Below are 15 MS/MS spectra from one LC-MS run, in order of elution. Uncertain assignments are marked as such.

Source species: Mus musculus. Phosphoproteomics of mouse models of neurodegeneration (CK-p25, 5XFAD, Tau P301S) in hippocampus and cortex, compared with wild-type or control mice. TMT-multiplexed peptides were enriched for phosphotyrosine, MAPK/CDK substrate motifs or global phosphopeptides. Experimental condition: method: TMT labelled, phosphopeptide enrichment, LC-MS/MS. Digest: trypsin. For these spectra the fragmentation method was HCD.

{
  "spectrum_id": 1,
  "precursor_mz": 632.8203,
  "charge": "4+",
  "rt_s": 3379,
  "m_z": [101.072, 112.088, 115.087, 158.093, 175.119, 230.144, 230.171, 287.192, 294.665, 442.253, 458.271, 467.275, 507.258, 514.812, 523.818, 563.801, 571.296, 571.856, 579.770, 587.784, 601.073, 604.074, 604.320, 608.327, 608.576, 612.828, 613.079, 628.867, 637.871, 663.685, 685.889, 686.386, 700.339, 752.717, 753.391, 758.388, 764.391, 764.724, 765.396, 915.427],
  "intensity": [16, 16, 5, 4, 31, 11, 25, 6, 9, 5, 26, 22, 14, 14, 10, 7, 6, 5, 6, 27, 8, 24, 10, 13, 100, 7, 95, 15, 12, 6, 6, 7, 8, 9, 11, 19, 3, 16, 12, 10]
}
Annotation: immonium Q (101.07); immonium R-NH3 (112.09); y1-NH3 (158.09); y1 (175.12); y3++ (230.14); intact tag (230.17); b1 (287.19); y4++ (294.67); y3-NH3 (442.25); b5-H3PO4++ (458.27); b5++ (507.26); b6-H3PO4++ (514.81); b6++ (563.80); y4-NH3 (571.30); y9++ (587.78); precursor-H3PO4++++ (608.33); b8-H3PO4++ (628.87); b9-H3PO4++ (685.89); b9-H3PO4++ isotope (686.39); y5-NH3 (700.34); y12++ (758.39); y7-NH3 (915.43)
Candidate: (+229.16)-GS(+79.97)SK(+229.16)DLLDNQSQEEQRR
Certainty: 55%
Other possibilities: (+229.16)-GSS(+79.97)K(+229.16)DLLDNQSQEEQRR - 40%
Same sequence; the site is what is uncertain.
Protein match: Eukaryotic translation initiation factor 4 gamma 3 (Eif4g3, Q80XI3)
Species: Mus musculus
Neutral mass: 2527.252 Da

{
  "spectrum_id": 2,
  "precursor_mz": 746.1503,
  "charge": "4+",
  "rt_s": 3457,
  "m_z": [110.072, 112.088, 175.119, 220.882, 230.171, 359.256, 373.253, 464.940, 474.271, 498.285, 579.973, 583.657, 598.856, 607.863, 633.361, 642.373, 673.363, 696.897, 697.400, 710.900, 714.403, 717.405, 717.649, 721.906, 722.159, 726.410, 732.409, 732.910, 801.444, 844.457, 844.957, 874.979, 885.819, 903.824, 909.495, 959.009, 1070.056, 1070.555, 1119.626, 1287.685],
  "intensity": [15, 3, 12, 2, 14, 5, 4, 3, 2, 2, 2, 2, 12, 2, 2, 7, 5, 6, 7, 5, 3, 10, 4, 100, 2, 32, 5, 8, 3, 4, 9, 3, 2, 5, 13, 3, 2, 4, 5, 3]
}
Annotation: immonium H (110.07); immonium R-NH3 (112.09); y1 (175.12); intact tag (230.17); b3++ (373.25); b8-H3PO4++ (598.86); b9-H3PO4++ (642.37); y6 (673.36); y13++ (696.90); y13++ isotope (697.40); b10-H3PO4++ (710.90); y14++ (732.41); y14++ isotope (732.91); y16++ (844.46); y8-NH3 (909.50); y21-H3PO4++ (1070.06); y21-H3PO4++ isotope (1070.56); y10-NH3 (1119.63); b21-H2O++ (1287.69)
Candidate: (+229.16)-GTK(+229.16)PGS(+79.97)LDSHAAGQPLPRPSVSQR
Certainty: 75%
Other possibilities: (+229.16)-GTK(+229.16)PGSLDS(+79.97)HAAGQPLPRPSVSQR - 10%; another sequence or form - 15%
Same sequence; the site is what is uncertain.
Neutral mass: 2980.572 Da

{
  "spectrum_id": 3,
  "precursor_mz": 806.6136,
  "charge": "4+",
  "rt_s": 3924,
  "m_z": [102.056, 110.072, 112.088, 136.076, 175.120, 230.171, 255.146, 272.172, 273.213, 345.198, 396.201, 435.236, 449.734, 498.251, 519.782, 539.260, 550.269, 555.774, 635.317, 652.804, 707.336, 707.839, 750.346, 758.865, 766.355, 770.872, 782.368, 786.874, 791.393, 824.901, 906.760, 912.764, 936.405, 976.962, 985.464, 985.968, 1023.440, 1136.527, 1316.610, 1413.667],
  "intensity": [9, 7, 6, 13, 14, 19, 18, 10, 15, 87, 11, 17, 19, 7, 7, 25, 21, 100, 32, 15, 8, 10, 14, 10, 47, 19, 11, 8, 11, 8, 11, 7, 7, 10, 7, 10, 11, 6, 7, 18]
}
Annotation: immonium E (102.06); immonium R-NH3 (112.09); immonium Y (136.08); y1 (175.12); intact tag (230.17); y2-NH3 (255.15); y2 (272.17); b1 (345.20); y3 (435.24); b7++ (449.73); b9++ (555.77); y5 (635.32); y6 (750.35); b14-H3PO4++ (824.90); y8 (936.41); y9 (1023.44); y10 (1136.53); y12-CH4SO (1316.61); y13-CH4SO (1413.67)
Candidate: (+229.16)-DPGGRGEPDPERSS(+79.97)PPM(+15.99)LSADDAEYPR
Certainty: 80%
Other possibilities: (+229.16)-DPGGRGEPDPERS(+79.97)SPPM(+15.99)LSADDAEYPR - 20%
Same sequence; the site is what is uncertain.
Protein match: SRC kinase signaling inhibitor 1 (Srcin1, Q9QWI6)
Species: Mus musculus
Neutral mass: 3222.425 Da

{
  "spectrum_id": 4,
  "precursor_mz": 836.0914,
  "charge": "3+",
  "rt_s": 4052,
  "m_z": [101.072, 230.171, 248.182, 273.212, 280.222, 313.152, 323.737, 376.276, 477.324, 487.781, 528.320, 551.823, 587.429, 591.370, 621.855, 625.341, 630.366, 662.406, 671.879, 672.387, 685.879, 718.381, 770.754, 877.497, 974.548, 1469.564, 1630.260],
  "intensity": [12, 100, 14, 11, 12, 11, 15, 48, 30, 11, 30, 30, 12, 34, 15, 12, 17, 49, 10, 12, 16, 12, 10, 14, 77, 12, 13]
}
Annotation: immonium Q (101.07); intact tag (230.17); internal-QPS (313.15); y1 (376.28); y2 (477.32); y7++ (487.78); b6-H3PO4++ (551.82); b1 (587.43); y3 (591.37); b7-H3PO4++ (625.34); y4 (662.41); y6 (877.50); y7 (974.55)
Candidate: (+229.16)-K(+229.16)S(+79.97)MSLDM(+15.99)GQPSQANTK(+229.16)
Certainty: 90%
Other possibilities: (+229.16)-K(+229.16)SM(+15.99)S(+79.97)LDMGQPSQANTK(+229.16) - 5%
Same sequence; the site is what is uncertain.
Mods: a TMT 6/10/11-plex tag on the N-terminus, a TMT 6/10/11-plex tag on K1, phosphorylation on S2, oxidation on M7 and a TMT 6/10/11-plex tag on K16
Calculated mass: 2505.2577 Da
Precursor mass error: -2.1 ppm
Intensity explained: 69%
Bond coverage: 7 of 15
Protein match: Neurofibromin (Nf1, Q04690)
Species: Mus musculus
Neutral mass: 2505.252 Da

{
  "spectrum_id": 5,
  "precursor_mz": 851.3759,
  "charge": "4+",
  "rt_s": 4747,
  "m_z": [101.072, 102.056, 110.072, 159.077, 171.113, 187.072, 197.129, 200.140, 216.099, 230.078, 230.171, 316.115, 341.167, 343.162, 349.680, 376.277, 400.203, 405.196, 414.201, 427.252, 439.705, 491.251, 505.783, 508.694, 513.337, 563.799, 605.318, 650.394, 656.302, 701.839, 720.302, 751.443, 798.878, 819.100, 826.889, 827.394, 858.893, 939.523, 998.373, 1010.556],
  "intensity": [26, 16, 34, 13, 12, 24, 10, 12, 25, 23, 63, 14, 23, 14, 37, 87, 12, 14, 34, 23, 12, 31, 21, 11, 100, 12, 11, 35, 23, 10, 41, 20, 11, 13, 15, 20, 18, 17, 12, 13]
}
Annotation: immonium Q (101.07); immonium E (102.06); immonium H (110.07); internal-AS (159.08); internal-IG (171.11); internal-GE (187.07); internal-SQ (216.10); internal-DN (230.08); intact tag (230.17); internal-GEE (316.12); internal-IDN (343.16); y1 (376.28); internal-PTSQ (414.20); b2-CH4SO (427.25); b2 (491.25); y7++ (505.78); y2 (513.34); y3 (650.39); b4-H3PO4 (720.30); y4 (751.44); y13-CH4SO++ (826.89); y13-CH4SO++ isotope (827.39); y13++ (858.89); y6 (939.52); b6-H2O (998.37); y7 (1010.56)
Candidate: (+229.16)-M(+15.99)NC(+57.02)S(+79.97)PTSQIDNIGEEEM(+15.99)DASTTHHK(+229.16)
Certainty: 90%
Mods: a TMT 6/10/11-plex tag on the N-terminus, oxidation on M1, carbamidomethylation on C3, phosphorylation on S4, oxidation on M17 and a TMT 6/10/11-plex tag on K25
Calculated mass: 3401.4617 Da
Precursor mass error: +3.8 ppm
Intensity explained: 78%
Bond coverage: 8 of 24
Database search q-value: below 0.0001
Protein match: RAC-gamma serine/threonine-protein kinase (Akt3, Q9WUA6)
Species: Mus musculus
Neutral mass: 3401.474 Da

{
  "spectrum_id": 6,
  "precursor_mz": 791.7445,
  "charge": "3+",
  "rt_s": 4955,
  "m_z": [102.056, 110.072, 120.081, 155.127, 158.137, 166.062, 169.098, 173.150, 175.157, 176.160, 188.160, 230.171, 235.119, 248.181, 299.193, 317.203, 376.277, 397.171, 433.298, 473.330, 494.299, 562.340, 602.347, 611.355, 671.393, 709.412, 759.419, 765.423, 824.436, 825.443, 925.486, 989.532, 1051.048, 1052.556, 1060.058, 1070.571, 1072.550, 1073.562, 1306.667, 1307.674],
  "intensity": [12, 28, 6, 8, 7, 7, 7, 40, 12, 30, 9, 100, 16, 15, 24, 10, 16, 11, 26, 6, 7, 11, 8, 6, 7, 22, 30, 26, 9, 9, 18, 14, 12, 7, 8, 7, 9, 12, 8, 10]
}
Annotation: immonium E (102.06); immonium H (110.07); immonium F (120.08); intact tag (230.17); y1 (376.28); b1 (397.17); y2 (433.30); y3 (562.34); b7-H3PO4++ (602.35); internal-PSK(+229.16)E (671.39); y4 (709.41); y5 (824.44); y5 isotope (825.44); y6 (925.49); y7 (1072.55); y7 isotope (1073.56); y9 (1306.67); y9 isotope (1307.67)
Candidate: (+229.16)-S(+79.97)PSK(+229.16)EPHFTDFEGK(+229.16)
Certainty: 90%
Other possibilities: (+229.16)-SPS(+79.97)K(+229.16)EPHFTDFEGK(+229.16) - 10%
Same sequence; the site is what is uncertain.
Mods: a TMT 6/10/11-plex tag on the N-terminus, phosphorylation on S1, a TMT 6/10/11-plex tag on K4 and a TMT 6/10/11-plex tag on K14
Calculated mass: 2372.2022 Da
Precursor mass error: +4.0 ppm
Intensity explained: 51%
Bond coverage: 9 of 13
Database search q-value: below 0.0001
Protein match: Sodium-coupled neutral amino acid transporter 3 (Slc38a3, Q9DCP2)
Species: Mus musculus
Neutral mass: 2372.212 Da

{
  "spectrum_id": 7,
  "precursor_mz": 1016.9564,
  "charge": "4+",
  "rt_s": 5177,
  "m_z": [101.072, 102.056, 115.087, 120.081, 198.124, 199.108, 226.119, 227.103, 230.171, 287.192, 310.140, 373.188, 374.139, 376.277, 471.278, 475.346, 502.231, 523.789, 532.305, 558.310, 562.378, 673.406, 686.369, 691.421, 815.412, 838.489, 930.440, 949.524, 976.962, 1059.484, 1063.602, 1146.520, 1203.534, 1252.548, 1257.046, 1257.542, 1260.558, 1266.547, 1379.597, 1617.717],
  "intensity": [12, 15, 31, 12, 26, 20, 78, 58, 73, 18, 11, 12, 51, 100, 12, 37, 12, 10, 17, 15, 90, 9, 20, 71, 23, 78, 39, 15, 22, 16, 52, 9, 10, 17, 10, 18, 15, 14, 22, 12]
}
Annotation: immonium Q (101.07); immonium E (102.06); immonium F (120.08); internal-PQ-CO (198.12); internal-PE-CO (199.11); internal-PQ (226.12); internal-PE (227.10); intact tag (230.17); b1 (287.19); internal-PQF (373.19); internal-PEM(+15.99) (374.14); y1 (376.28); b3 (471.28); y2 (475.35); internal-PQFE (502.23); y7-NH3++ (523.79); y7++ (532.31); b4 (558.31); y3 (562.38); y4-H2O (673.41); b5 (686.37); y4 (691.42); b6 (815.41); y5 (838.49); b7 (930.44); y6-NH3 (949.52); b8 (1059.48); y7 (1063.60); b9 (1146.52); b10 (1203.53); b11 (1260.56); b14 (1617.72)
Candidate: (+229.16)-GPSSQEDESGGLEDSPDRGAC(+57.02)ST(+79.97)PEM(+15.99)PQFESVK(+229.16)
Certainty: 45%
Other possibilities: (+229.16)-GPSSQEDESGGLEDS(+79.97)PDRGAC(+57.02)STPEM(+15.99)PQFESVK(+229.16) - 40%; (+229.16)-GPSSQEDESGGLEDSPDRGAC(+57.02)S(+79.97)TPEM(+15.99)PQFESVK(+229.16) - 15%
Same sequence; the site is what is uncertain.
Protein match: Band 4.1-like protein 1 (Epb41l1, Q9Z2H5)
Species: Mus musculus
Neutral mass: 4063.796 Da

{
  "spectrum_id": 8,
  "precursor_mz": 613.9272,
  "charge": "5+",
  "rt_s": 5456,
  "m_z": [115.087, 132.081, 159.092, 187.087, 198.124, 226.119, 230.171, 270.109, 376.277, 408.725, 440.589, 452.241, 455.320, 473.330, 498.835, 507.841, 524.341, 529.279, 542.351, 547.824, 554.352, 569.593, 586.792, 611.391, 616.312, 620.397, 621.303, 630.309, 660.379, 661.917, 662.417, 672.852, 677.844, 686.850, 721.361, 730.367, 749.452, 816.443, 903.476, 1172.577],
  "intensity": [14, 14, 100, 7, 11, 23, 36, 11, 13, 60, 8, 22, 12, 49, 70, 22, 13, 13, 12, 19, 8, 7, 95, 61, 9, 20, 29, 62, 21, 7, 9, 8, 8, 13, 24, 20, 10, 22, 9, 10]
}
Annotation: immonium W (159.09); internal-PQ-CO (198.12); internal-PQ (226.12); intact tag (230.17); internal-PGD (270.11); y1 (376.28); b5++ (408.73); y7+++ (440.59); b6++ (452.24); y2-H2O (455.32); y2 (473.33); y5-H3PO4++ (498.84); b8++ (529.28); y3-H3PO4 (542.35); y5++ (547.82); b9++ (586.79); y7-H3PO4++ (611.39); b10-H2O++ (621.30); b10++ (630.31); y7++ (660.38); y8-H3PO4++ (661.92); y8-H3PO4++ isotope (662.42); b11-H2O++ (677.84); b11++ (686.85); b12-H2O++ (721.36); b12++ (730.37); b5 (816.44); b6 (903.48); b9 (1172.58)
Candidate: (+229.16)-RSEVDSPGDSLSWTPQPK(+229.16)S(+79.97)PK(+229.16)
Certainty: 99%
Mods: a TMT 6/10/11-plex tag on the N-terminus, a TMT 6/10/11-plex tag on K18, phosphorylation on S19 and a TMT 6/10/11-plex tag on K21
Calculated mass: 3064.5839 Da
Precursor mass error: +5.1 ppm
Intensity explained: 86%
Bond coverage: 11 of 20
Neutral mass: 3064.600 Da

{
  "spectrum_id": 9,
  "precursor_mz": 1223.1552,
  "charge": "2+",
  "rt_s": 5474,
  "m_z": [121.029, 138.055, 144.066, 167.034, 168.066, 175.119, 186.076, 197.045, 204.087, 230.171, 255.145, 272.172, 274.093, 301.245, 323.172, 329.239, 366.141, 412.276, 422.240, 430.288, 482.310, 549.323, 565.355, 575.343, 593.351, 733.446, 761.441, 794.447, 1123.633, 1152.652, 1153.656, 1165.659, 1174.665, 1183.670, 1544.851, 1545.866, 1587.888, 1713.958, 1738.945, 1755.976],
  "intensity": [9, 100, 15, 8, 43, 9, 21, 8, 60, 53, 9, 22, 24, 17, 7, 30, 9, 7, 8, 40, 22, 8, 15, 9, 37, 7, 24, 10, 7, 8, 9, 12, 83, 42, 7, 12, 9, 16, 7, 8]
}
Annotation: y1 (175.12); intact tag (230.17); y2-NH3 (255.15); y2 (272.17); a1 (301.25); internal-PPQ (323.17); b1 (329.24); b2-H2O (412.28); internal-PPQV (422.24); b2 (430.29); y4 (482.31); a3 (565.36); b3-H2O (575.34); b3 (593.35); a5 (733.45); b5 (761.44); b9-NH3 (1165.66)
Candidate: (+229.16)-VTYPAPPQVPPTRYS(+79.97)PIPR
Certainty: 75%
Other possibilities: (+229.16)-VTYPAPPQVPPT(+79.97)RYSPIPR - 15%
Same sequence; the site is what is uncertain.
Protein match: Disks large homolog 3 (Dlg3, P70175)
Species: Mus musculus
Neutral mass: 2444.296 Da

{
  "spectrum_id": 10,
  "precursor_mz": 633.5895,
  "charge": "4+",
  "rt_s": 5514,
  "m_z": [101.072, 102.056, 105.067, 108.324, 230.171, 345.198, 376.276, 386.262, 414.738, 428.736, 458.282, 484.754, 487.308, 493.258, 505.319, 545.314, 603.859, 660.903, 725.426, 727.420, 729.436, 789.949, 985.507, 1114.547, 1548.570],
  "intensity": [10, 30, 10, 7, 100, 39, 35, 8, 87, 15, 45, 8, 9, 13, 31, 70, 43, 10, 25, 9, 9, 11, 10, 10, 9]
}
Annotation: immonium Q (101.07); immonium E (102.06); intact tag (230.17); b1 (345.20); y1 (376.28); b2 (458.28); y2-H2O (487.31); y2 (505.32); b3 (545.31); y6++ (603.86); b5-H3PO4 (727.42); internal-EEIK(+229.16) (729.44); b7-H3PO4 (985.51); b8-H3PO4 (1114.55)
Candidate: (+229.16)-DISIS(+79.97)EEEIK(+229.16)ESQEK(+229.16)
Certainty: 98%
Mods: a TMT 6/10/11-plex tag on the N-terminus, phosphorylation on S5, a TMT 6/10/11-plex tag on K10 and a TMT 6/10/11-plex tag on K15
Calculated mass: 2530.3024 Da
Precursor mass error: +10.5 ppm
Intensity explained: 69%
Bond coverage: 6 of 14
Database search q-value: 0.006
Protein match: Protein piccolo (Pclo, Q9QYX7)
Species: Mus musculus
Neutral mass: 2530.329 Da

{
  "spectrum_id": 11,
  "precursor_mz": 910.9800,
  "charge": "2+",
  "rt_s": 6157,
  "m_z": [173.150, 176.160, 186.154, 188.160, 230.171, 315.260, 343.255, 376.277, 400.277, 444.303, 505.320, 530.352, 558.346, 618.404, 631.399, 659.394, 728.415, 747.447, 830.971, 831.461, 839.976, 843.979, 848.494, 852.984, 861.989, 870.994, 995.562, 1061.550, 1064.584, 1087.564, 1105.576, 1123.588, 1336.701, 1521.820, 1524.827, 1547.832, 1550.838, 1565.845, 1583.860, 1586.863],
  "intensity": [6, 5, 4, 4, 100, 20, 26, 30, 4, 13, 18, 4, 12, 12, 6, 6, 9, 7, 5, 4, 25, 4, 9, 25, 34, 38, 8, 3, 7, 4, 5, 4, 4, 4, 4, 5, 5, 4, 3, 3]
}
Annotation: intact tag (230.17); a1 (315.26); b1 (343.26); y1 (376.28); b2 (444.30); y2 (505.32); a3 (530.35); b3 (558.35); y3 (618.40); a4 (631.40); b4 (659.39); b5-H3PO4 (728.42); y4 (747.45); y5-NH3 (831.46); y5 (848.49); precursor-H3PO4++ (861.99); y6 (995.56); y7-H3PO4 (1064.58); b8-H3PO4 (1105.58)
Candidate: (+229.16)-LTNTS(+79.97)FTEIEK(+229.16)
Certainty: 99%
Mods: a TMT 6/10/11-plex tag on the N-terminus, phosphorylation on S5 and a TMT 6/10/11-plex tag on K11
Calculated mass: 1819.9374 Da
Precursor mass error: +4.4 ppm
Intensity explained: 67%
Bond coverage: 10 of 10
Protein match: ADP-ribosylation factor GTPase-activating protein 3 (Arfgap3, Q9D8S3)
Species: Mus musculus
Neutral mass: 1819.945 Da

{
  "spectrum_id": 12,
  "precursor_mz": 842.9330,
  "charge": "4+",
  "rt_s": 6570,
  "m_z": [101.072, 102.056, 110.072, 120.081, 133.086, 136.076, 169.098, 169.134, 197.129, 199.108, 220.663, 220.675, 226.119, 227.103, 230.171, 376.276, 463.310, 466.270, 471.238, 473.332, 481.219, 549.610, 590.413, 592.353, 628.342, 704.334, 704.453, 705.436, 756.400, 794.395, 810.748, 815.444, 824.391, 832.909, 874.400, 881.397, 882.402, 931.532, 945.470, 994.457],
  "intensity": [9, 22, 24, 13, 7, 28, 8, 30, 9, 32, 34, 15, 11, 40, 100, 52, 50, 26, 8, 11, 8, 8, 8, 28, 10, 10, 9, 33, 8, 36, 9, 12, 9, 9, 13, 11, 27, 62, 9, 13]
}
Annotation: immonium Q (101.07); immonium E (102.06); immonium H (110.07); internal-PAG (226.12); intact tag (230.17); y1 (376.28); y2 (463.31); y6++ (466.27); internal-THQN (481.22); y3 (592.35); b4 (704.33); y4 (705.44); b6-H3PO4 (874.40); b13++ (881.40); y6 (931.53)
Candidate: (+229.16)-SEEETS(+79.97)PLVTHQNPAGPVAIAPELESK(+229.16)
Certainty: 60%
Other possibilities: (+229.16)-SEEET(+79.97)SPLVTHQNPAGPVAIAPELESK(+229.16) - 30%
Same sequence; the site is what is uncertain.
Protein match: Neutral amino acid transporter A (Slc1a4, O35874)
Species: Mus musculus
Neutral mass: 3367.703 Da

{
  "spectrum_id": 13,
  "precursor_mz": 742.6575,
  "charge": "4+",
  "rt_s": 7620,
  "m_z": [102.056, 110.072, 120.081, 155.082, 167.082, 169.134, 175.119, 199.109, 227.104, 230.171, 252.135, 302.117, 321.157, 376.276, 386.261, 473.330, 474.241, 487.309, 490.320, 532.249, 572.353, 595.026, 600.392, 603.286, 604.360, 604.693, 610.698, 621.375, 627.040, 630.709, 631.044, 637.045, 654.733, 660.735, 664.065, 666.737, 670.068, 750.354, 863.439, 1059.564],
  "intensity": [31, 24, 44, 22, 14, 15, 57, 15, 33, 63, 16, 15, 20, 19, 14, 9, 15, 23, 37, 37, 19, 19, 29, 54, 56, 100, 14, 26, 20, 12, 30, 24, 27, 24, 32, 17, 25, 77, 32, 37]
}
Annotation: immonium F (120.08); y1 (175.12); intact tag (230.17); b2 (386.26); b3 (487.31); y5 (532.25); b4 (600.39); y6 (603.29); y7 (750.35); y8 (863.44); y10 (1059.56)
Candidate: (+229.16)-GVTIPYRPK(+229.16)PSSS(+79.97)PVIFAGGQDR
Certainty: 50%
Other possibilities: (+229.16)-GVTIPY(+79.97)RPK(+229.16)PSSSPVIFAGGQDR - 15%; (+229.16)-GVTIPYRPK(+229.16)PSS(+79.97)SPVIFAGGQDR - 10%; (+229.16)-GVTIPYRPK(+229.16)PS(+79.97)SSPVIFAGGQDR - 10%
Same sequence; the site is what is uncertain.
Protein match: Poly(rC)-binding protein 2 (Pcbp2, Q61990)
Species: Mus musculus
Neutral mass: 2966.601 Da

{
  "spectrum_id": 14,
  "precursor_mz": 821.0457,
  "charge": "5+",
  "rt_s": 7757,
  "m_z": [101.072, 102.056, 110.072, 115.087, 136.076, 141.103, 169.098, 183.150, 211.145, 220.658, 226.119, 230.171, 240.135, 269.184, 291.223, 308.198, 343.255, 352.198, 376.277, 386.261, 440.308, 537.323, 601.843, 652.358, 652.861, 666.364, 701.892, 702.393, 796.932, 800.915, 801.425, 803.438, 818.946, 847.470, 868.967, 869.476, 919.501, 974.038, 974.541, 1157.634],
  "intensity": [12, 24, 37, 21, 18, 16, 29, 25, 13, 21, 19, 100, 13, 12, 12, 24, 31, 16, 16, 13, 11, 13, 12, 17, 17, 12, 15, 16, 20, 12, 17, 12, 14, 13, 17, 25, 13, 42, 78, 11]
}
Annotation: immonium Q (101.07); immonium E (102.06); intact tag (230.17); internal-PAA (240.14); internal-PPL (308.20); b1 (343.26); y3-NH3 (352.20); b2 (440.31); y16++ (868.97); y16++ isotope (869.48); y8 (919.50); y18++ (974.04); y18++ isotope (974.54); y22++ (1157.63)
Candidate: (+229.16)-LPPPPDQLS(+79.97)PEPPLPAAQPLTSASTLTRPEVPQPPR
Certainty: 60%
Other possibilities: another sequence or form - 40%
Neutral mass: 4100.192 Da

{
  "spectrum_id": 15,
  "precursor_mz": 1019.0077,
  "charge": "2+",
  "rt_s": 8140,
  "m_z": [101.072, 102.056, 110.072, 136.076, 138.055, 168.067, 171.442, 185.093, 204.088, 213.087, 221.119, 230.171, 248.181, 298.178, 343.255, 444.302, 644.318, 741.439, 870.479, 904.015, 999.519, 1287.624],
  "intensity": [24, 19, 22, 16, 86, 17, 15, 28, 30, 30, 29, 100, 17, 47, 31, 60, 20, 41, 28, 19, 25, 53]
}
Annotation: immonium Q (101.07); immonium E (102.06); y2-H3PO4 (185.09); intact tag (230.17); y3-H3PO4 (298.18); b1 (343.26); b2 (444.30); b5 (741.44); b6 (870.48); b7 (999.52); b10 (1287.62)
Candidate: (+229.16)-LTPAEEESNSLQLLS(+79.97)P
Certainty: 99%
Mods: a TMT 6/10/11-plex tag on the N-terminus and phosphorylation on S15
Calculated mass: 2035.9918 Da
Precursor mass error: +4.5 ppm
Intensity explained: 60%
Bond coverage: 6 of 15
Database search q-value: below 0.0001
Protein match: Metaxin (Mtx3, D3YTP3)
Species: Mus musculus
Neutral mass: 2036.001 Da